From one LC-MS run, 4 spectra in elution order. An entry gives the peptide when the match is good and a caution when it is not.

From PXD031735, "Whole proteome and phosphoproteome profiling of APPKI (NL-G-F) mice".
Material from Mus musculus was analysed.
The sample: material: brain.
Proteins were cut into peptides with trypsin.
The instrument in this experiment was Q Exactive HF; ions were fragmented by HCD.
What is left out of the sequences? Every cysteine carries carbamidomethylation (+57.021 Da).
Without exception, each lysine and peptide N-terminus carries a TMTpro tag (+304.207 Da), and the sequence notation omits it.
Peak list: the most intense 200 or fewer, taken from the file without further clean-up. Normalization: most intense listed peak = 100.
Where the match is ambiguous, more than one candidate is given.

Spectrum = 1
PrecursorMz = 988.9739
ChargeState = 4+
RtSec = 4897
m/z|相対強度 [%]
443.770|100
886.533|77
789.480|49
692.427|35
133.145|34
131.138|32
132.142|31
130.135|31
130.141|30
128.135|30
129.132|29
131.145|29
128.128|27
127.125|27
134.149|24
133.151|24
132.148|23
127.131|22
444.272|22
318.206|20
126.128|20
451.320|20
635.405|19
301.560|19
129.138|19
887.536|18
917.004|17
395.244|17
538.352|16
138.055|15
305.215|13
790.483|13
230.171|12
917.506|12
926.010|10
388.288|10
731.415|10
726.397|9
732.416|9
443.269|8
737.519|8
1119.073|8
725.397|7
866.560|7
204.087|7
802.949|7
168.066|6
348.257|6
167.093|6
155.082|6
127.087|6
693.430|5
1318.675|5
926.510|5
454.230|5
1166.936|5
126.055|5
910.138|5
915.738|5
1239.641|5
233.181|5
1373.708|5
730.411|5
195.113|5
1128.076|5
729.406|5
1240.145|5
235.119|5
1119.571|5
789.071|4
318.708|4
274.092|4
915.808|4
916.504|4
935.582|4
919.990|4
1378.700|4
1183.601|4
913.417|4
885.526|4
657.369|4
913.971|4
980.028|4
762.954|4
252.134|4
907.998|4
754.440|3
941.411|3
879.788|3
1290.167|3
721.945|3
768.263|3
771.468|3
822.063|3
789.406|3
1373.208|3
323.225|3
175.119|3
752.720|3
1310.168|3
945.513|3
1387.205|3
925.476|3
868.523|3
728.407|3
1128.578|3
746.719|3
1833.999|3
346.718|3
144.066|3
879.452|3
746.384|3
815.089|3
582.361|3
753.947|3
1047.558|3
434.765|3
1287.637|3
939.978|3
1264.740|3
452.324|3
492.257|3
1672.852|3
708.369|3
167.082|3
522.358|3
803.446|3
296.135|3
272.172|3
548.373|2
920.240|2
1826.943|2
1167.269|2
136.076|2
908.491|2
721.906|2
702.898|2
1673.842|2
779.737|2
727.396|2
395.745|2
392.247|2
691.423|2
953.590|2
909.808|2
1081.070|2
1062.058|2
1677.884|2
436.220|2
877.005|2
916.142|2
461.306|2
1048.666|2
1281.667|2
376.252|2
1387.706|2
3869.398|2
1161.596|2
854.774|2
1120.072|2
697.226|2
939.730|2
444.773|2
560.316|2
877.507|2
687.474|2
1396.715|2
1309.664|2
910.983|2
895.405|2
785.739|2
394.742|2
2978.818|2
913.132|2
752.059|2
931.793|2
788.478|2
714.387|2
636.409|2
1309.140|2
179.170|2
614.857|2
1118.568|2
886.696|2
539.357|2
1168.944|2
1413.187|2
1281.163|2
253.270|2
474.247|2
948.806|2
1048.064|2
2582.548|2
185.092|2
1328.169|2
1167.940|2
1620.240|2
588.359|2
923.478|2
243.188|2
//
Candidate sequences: {"KES[+79.9663]LSESRDLDGS[+79.9663]YDQLT[+79.9663]GHPPGPSK": "speculative", "KES[+79.9663]LSESRDLDGSY[+79.9663]DQLT[+79.9663]GHPPGPSK": "speculative", "KES[+79.9663]LSES[+79.9663]RDLDGSYDQLT[+79.9663]GHPPGPSK": "speculative", "KES[+79.9663]LSESRDLDGS[+79.9663]Y[+79.9663]DQLTGHPPGPSK": "speculative"}
Positional isomers that this scan does not fully resolve.
Identified fragments (top candidate): 451.320 is y1 | 538.352 is y2 | 635.405 is y3 | 318.206 is y3^2 | 692.427 is y4 | 346.718 is y4^2 | 789.480 is y5 | 395.244 is y5^2 | 886.533 is y6 | 443.770 is y6^2 | 737.519 is b1 | 866.560 is b2 | 771.468 is y5-18 | 868.523 is y6-18 | 434.765 is y6-18^2 | 702.898 is y11-98^2 | 935.582 is b3-98 | 1048.666 is b4-98 | 1264.740 is b6-98 | 754.440 is b8-98^2 | 926.010 is b11-98^2 | 127.087 is PG-28 internal | 155.082 is PG internal | 167.082 is PS-18 internal | 185.092 is PS internal | 195.113 is PP internal | 235.119 is HP internal | 252.134 is PPG internal | 436.220 is PPGPS internal | 136.076 is imm(Y) | 305.215 is tag ion | 126.128 is reporter ion | 127.125 is reporter ion | 127.131 is reporter ion | 128.128 is reporter ion | 128.135 is reporter ion | 129.132 is reporter ion | 129.138 is reporter ion | 130.135 is reporter ion | 130.141 is reporter ion | 131.138 is reporter ion | 131.145 is reporter ion | 132.142 is reporter ion | 132.148 is reporter ion | 133.145 is reporter ion | 133.151 is reporter ion | 134.149 is reporter ion | 318.708 is y3^2 13C | 395.745 is y5^2 13C | 444.272 is y6^2 13C | 444.773 is y6^2 13C2 | 452.324 is y1 13C | 539.357 is y2 13C | 636.409 is y3 13C | 693.430 is y4 13C | 790.483 is y5 13C | 887.536 is y6 13C | 926.510 is b11-98^2 13C

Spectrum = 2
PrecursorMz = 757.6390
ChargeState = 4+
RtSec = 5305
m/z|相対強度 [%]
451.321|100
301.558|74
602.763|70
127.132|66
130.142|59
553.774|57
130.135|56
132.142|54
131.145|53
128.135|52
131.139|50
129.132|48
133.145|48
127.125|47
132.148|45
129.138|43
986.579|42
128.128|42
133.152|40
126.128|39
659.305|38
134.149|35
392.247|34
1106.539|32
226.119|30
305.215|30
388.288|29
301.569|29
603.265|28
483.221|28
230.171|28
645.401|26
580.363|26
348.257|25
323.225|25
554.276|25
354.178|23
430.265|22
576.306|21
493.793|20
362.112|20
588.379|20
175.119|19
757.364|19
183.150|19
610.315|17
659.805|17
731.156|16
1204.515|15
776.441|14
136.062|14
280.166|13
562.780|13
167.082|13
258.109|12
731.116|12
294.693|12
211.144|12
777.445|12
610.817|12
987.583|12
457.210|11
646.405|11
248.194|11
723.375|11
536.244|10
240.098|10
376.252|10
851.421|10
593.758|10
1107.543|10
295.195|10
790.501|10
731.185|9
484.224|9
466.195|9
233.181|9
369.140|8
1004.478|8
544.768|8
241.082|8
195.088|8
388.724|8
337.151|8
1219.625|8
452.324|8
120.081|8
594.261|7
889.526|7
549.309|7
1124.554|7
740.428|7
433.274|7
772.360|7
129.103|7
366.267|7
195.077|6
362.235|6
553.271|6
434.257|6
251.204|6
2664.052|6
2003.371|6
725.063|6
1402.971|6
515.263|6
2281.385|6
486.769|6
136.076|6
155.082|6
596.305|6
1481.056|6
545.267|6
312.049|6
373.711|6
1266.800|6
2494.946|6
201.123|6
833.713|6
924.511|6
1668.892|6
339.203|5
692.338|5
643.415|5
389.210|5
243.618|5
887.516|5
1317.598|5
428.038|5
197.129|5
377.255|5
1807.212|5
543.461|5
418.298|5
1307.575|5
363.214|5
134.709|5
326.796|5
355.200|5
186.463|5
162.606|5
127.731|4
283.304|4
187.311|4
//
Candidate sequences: {"SRS[+79.9663]ESSADIPQQELQPLMGHK via the M+1 peak": "fair", "SRSESS[+79.9663]ADIPQQELQPLMGHK via the M+1 peak": "speculative", "SRSES[+79.9663]SADIPQQELQPLMGHK via the M+1 peak": "speculative"}
Positional isomers that this scan does not fully resolve.
Protein match: Sodium/hydrogen exchanger 5 (Slc9a5, B2RXE2) | Protein positions: 854-874
Identified fragments (top candidate): 451.321 is y1 | 588.379 is y2 | 294.693 is y2^2 | 645.401 is y3 | 776.441 is y4 | 388.724 is y4^2 | 889.526 is y5 | 986.579 is y6 | 493.793 is y6^2 | 392.247 is b1 | 1204.515 is b8 | 602.763 is b8^2 | 1317.598 is b9 | 659.305 is b9^2 | 549.309 is y7-17^2 | 373.711 is b4-98^2 | 457.210 is b5-18^2 | 536.244 is b7-18^2 | 1106.539 is b8-98 | 553.774 is b8-98^2 | 593.758 is b8-18^2 | 1219.625 is b9-98 | 610.315 is b9-98^2 | 851.421 is b13-98^2 | 339.203 is IPQ internal | 354.178 is PQQ internal | 483.221 is PQQE internal | 596.305 is PQQEL internal | 305.215 is tag ion | 126.128 is reporter ion | 127.125 is reporter ion | 127.132 is reporter ion | 128.128 is reporter ion | 128.135 is reporter ion | 129.132 is reporter ion | 129.138 is reporter ion | 130.135 is reporter ion | 130.142 is reporter ion | 131.139 is reporter ion | 131.145 is reporter ion | 132.142 is reporter ion | 132.148 is reporter ion | 133.145 is reporter ion | 133.152 is reporter ion | 134.149 is reporter ion | 295.195 is y2^2 13C | 452.324 is y1 13C | 484.224 is PQQE internal 13C | 554.276 is b8-98^2 13C | 594.261 is b8-18^2 13C | 603.265 is b8^2 13C | 610.817 is b9-98^2 13C | 646.405 is y3 13C | 659.805 is b9^2 13C | 777.445 is y4 13C | 987.583 is y6 13C | 1107.543 is b8-98 13C

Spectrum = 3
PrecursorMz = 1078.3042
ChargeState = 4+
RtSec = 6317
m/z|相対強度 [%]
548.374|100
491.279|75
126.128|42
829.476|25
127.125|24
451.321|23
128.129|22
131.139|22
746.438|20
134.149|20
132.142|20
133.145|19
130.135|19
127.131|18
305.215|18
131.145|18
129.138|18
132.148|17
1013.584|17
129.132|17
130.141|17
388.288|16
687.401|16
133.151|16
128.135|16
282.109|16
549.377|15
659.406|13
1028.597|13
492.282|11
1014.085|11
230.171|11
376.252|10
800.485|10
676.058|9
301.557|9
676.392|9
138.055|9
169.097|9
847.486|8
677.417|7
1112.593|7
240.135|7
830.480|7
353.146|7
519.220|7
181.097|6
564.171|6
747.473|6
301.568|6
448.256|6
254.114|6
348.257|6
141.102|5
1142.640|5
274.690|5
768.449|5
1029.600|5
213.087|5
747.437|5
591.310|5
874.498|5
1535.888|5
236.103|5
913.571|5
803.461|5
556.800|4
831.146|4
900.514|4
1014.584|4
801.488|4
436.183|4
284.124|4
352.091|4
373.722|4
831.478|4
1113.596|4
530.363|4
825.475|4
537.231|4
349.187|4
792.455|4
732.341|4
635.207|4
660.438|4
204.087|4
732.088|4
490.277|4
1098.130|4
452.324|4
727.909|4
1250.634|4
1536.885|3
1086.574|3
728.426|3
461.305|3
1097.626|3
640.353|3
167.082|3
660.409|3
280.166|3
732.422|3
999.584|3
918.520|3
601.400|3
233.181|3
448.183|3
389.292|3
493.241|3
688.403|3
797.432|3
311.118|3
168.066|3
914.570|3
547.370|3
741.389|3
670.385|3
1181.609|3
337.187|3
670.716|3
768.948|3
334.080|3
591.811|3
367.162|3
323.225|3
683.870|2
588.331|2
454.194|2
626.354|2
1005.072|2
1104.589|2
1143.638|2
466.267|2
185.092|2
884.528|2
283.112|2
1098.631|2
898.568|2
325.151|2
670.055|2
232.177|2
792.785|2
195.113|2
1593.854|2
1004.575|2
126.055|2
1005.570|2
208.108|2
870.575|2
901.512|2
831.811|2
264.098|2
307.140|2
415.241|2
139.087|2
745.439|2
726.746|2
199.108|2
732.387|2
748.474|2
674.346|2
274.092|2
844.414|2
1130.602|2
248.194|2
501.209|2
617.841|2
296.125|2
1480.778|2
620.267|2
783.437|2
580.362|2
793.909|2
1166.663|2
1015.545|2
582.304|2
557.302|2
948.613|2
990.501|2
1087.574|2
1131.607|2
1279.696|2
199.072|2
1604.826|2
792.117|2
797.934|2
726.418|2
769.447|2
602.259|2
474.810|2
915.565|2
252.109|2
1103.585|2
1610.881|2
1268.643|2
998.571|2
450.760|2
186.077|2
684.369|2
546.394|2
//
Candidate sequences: {"ADPVLLN[+0.9840]NHS[+79.9663]NLKPAPTVPAAPSSPDATS[+79.9663]EPK via the M+1 peak": "good"}
Matched intensity: 62% | Bonds covered: 13 of 31 | Protein match: Cell cycle exit and neuronal differentiation protein 1 (Cend1, Q9JKC6) | Protein positions: 67-98
Identified fragments: 451.321 is y1 | 548.374 is y2 | 274.690 is y2^2 | 677.417 is y3 | 844.414 is y4 | 376.252 is b1 | 491.279 is b2 | 588.331 is b3 | 687.401 is b4 | 800.485 is b5 | 913.571 is b6 | 1028.597 is b7 | 1142.640 is b8 | 1279.696 is b9 | 640.353 is b9^2 | 530.363 is y2-18 | 659.406 is y3-18 | 746.438 is y4-98 | 373.722 is y4-98^2 | 847.486 is y5-98 | 918.520 is y6-98 | 1130.602 is y8-98 | 1004.575 is b13-98^2 | 348.257 is a1 | 141.102 is PA-28 internal | 167.082 is PS-18 internal | 169.097 is PA internal | 181.097 is PT-18 internal | 185.092 is PS internal | 199.108 is PT internal | 213.087 is DP internal | 240.135 is PAA internal | 252.109 is NH internal | 284.124 is PDA internal | 337.187 is PAAP internal | 466.267 is PAPTV internal | 546.394 is LK internal | 601.400 is KPA internal | 660.438 is NLK internal | 305.215 is tag ion | 126.128 is reporter ion | 127.125 is reporter ion | 127.131 is reporter ion | 128.129 is reporter ion | 128.135 is reporter ion | 129.132 is reporter ion | 129.138 is reporter ion | 130.135 is reporter ion | 130.141 is reporter ion | 131.139 is reporter ion | 131.145 is reporter ion | 132.142 is reporter ion | 132.148 is reporter ion | 133.145 is reporter ion | 133.151 is reporter ion | 134.149 is reporter ion | 452.324 is y1 13C | 492.282 is b2 13C | 549.377 is y2 13C | 660.409 is y3-18 13C | 688.403 is b4 13C | 747.437 is y4-98 13C | 801.488 is b5 13C | 914.570 is b6 13C | 1005.072 is b13-98^2 13C | 1005.570 is b13-98^2 13C2 | 1029.600 is b7 13C | 1131.607 is y8-98 13C | 1143.638 is b8 13C

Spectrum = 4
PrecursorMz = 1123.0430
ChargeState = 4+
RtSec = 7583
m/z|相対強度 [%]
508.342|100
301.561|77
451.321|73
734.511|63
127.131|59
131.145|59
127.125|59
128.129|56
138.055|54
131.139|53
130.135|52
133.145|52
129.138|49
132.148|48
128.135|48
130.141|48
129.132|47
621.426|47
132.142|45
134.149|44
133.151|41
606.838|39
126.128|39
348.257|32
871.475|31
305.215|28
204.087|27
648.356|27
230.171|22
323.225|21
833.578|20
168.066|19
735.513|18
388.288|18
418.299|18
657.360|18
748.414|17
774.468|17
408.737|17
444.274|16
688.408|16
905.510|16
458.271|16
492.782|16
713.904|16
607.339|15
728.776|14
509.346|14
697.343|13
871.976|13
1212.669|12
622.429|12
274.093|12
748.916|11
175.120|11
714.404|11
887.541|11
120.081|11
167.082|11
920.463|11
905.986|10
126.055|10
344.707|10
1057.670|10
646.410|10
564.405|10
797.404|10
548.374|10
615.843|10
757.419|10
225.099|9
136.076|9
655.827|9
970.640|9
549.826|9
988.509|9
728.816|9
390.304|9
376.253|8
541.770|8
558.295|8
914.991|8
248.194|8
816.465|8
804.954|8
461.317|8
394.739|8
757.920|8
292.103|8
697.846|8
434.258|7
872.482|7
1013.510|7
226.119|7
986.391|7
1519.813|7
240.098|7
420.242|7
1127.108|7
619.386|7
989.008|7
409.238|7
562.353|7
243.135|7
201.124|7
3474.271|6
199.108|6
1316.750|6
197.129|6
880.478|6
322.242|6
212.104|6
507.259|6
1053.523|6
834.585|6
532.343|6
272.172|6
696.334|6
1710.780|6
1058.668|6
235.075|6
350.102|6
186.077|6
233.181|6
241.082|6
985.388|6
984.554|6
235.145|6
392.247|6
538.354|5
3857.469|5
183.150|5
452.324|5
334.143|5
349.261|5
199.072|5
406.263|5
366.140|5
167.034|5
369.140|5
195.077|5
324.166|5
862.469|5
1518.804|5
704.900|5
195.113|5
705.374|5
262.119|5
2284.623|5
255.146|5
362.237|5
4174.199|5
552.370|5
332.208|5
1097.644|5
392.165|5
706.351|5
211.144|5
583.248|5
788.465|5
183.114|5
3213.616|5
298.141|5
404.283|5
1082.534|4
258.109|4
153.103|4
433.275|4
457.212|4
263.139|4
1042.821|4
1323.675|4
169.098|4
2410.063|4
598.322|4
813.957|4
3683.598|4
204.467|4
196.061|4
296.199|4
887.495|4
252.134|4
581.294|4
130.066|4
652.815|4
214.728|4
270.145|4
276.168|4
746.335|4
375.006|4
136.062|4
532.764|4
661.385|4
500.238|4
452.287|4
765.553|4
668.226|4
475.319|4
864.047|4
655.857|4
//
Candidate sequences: {"RSAS[+79.9663]QVS[+79.9663]LDTLSLDSM[+15.9949]VLEEQAESDGSDSHVLLGK via the M+1 peak": "fair", "RSAS[+79.9663]QVSLDTLS[+79.9663]LDSM[+15.9949]VLEEQAESDGSDSHVLLGK via the M+1 peak": "speculative"}
Positional isomers that this scan does not fully resolve.
Protein match: Bridge-like lipid transfer protein family member 3B (Bltp3b, A2RSJ4) | Protein positions: 1105-1139
Identified fragments (top candidate): 451.321 is y1 | 508.342 is y2 | 621.426 is y3 | 734.511 is y4 | 833.578 is y5 | 970.640 is y6 | 1057.670 is y7 | 1316.750 is y10 | 1518.804 is y12 | 988.509 is y16^2 | 461.317 is b1 | 619.386 is b3 | 1013.510 is b6 | 507.259 is b6^2 | 688.408 is b4-98 | 344.707 is b4-98^2 | 816.465 is b5-98 | 408.737 is b5-98^2 | 458.271 is b6-98^2 | 1082.534 is b7-98 | 541.770 is b7-98^2 | 655.827 is b9-98^2 | 706.351 is b10-98^2 | 746.335 is b10-18^2 | 920.463 is b14-98^2 | 1710.780 is b29-98^2 | 324.166 is SHV internal | 334.143 is SM[+15.9949]V internal | 350.102 is DSM[+15.9949] internal | 500.238 is LEEQ internal | 305.215 is tag ion | 126.128 is reporter ion | 127.125 is reporter ion | 127.131 is reporter ion | 128.129 is reporter ion | 128.135 is reporter ion | 129.132 is reporter ion | 129.138 is reporter ion | 130.135 is reporter ion | 130.141 is reporter ion | 131.139 is reporter ion | 131.145 is reporter ion | 132.142 is reporter ion | 132.148 is reporter ion | 133.145 is reporter ion | 133.151 is reporter ion | 134.149 is reporter ion | 409.238 is b5-98^2 13C | 452.324 is y1 13C | 509.346 is y2 13C | 622.429 is y3 13C | 735.513 is y4 13C | 834.585 is y5 13C | 989.008 is y16^2 13C | 1058.668 is y7 13C | 1519.813 is y12 13C